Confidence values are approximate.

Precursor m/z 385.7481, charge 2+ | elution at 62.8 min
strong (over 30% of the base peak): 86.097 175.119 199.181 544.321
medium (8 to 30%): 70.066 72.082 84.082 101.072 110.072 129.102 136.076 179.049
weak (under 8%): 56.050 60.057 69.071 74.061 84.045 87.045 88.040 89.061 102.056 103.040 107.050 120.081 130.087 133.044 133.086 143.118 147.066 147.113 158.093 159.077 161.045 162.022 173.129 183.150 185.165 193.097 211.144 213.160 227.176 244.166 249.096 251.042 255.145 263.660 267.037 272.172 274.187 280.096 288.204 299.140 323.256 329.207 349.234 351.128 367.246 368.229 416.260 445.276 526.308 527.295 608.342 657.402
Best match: IPRSVAK
Match confidence: 70%
Other contenders: none
Measured neutral mass: 769.482 Da
Annotated peaks:
m/z 70.07: imm P
m/z 72.08: imm V
m/z 84.08: imm K-NH3
m/z 86.10: imm L/I
m/z 129.10: y1-H2O
m/z 130.09: y1-NH3
m/z 147.11: y1
m/z 183.15: a2
m/z 211.14: b2
m/z 329.21: y6^2
m/z 349.23: b3-H2O
m/z 367.25: b3
m/z 657.40: y6

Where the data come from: The origin of the sample is Saccharomyces cerevisiae. The sample: treatment: anti-FLAG pull-down (bait Xrn1-FLAG); extract: SDS-PAGE in-gel tryptic digest. Proteins were digested with trypsin. Spectra from Q Exactive, fragmentation method HCD.